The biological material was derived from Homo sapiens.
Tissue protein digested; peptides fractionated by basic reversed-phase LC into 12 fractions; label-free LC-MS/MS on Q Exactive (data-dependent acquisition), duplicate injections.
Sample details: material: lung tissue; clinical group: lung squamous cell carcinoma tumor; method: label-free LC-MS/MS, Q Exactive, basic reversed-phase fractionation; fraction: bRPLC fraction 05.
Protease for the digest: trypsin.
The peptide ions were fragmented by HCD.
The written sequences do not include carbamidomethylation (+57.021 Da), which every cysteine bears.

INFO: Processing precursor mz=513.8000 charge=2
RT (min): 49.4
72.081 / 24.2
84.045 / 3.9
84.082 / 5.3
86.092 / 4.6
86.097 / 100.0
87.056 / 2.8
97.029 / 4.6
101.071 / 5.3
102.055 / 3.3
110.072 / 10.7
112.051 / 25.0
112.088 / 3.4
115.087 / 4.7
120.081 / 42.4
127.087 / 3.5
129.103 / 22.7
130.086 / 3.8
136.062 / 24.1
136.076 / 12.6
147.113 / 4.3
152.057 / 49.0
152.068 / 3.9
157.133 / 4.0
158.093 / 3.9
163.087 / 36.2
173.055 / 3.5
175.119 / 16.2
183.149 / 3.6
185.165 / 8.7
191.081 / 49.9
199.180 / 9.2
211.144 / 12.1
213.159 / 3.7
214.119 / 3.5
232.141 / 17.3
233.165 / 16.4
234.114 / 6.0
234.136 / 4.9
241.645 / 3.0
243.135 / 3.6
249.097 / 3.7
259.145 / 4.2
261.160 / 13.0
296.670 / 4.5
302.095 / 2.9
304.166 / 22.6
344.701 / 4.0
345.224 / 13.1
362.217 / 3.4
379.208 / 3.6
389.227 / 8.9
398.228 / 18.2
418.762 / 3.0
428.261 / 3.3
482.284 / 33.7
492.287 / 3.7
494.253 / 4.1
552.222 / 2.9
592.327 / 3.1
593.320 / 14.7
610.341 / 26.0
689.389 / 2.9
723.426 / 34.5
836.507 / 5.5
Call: (carb)-FLLQHLGR
Estimated confidence: probable
PTMs: carbamylation on the N-terminus
Molecular formula: C47H75N15O11
Monoisotopic mass: 1025.5770 Da
Bonds covered: 7 of 7
Protein's organism: Homo sapiens
Precursor neutral mass: 1025.585 Da
Residues whose order the peaks leave open: none
Assignments:
72.081 / 24.2 [n/a]
84.045 / 3.9 [Q-NH3 immonium]
84.082 / 5.3 [n/a]
86.092 / 4.6 [n/a]
86.097 / 100.0 [L/I immonium]
87.056 / 2.8 [n/a]
97.029 / 4.6 [n/a]
101.071 / 5.3 [Q immonium]
102.055 / 3.3 [n/a]
110.072 / 10.7 [H immonium]
112.051 / 25.0 [n/a]
112.088 / 3.4 [R-NH3 immonium]
115.087 / 4.7 [n/a]
120.081 / 42.4 [F immonium]
127.087 / 3.5 [n/a]
129.103 / 22.7 [n/a]
130.086 / 3.8 [n/a]
136.062 / 24.1 [n/a]
136.076 / 12.6 [n/a]
147.113 / 4.3 [n/a]
152.057 / 49.0 [n/a]
152.068 / 3.9 [n/a]
157.133 / 4.0 [n/a]
158.093 / 3.9 [y1-NH3]
163.087 / 36.2 [a1]
173.055 / 3.5 [n/a]
175.119 / 16.2 [y1]
183.149 / 3.6 [n/a]
185.165 / 8.7 [n/a]
191.081 / 49.9 [b1]
199.180 / 9.2 [n/a]
211.144 / 12.1 [n/a]
213.159 / 3.7 [n/a]
214.119 / 3.5 [n/a]
232.141 / 17.3 [y2]
233.165 / 16.4 [n/a]
234.114 / 6.0 [n/a]
234.136 / 4.9 [n/a]
241.645 / 3.0 [y4++]
243.135 / 3.6 [n/a]
249.097 / 3.7 [n/a]
259.145 / 4.2 [n/a]
261.160 / 13.0 [n/a]
296.670 / 4.5 [n/a]
302.095 / 2.9 [n/a]
304.166 / 22.6 [b2]
344.701 / 4.0 [n/a]
345.224 / 13.1 [y3]
362.217 / 3.4 [y6++]
379.208 / 3.6 [internal-LQH]
389.227 / 8.9 [b6-H2O++]
398.228 / 18.2 [b6++]
418.762 / 3.0 [y7++]
428.261 / 3.3 [n/a]
482.284 / 33.7 [y4]
492.287 / 3.7 [n/a]
494.253 / 4.1 [n/a]
552.222 / 2.9 [n/a]
592.327 / 3.1 [n/a]
593.320 / 14.7 [y5-NH3]
610.341 / 26.0 [y5]
689.389 / 2.9 [n/a]
723.426 / 34.5 [y6]
836.507 / 5.5 [y7]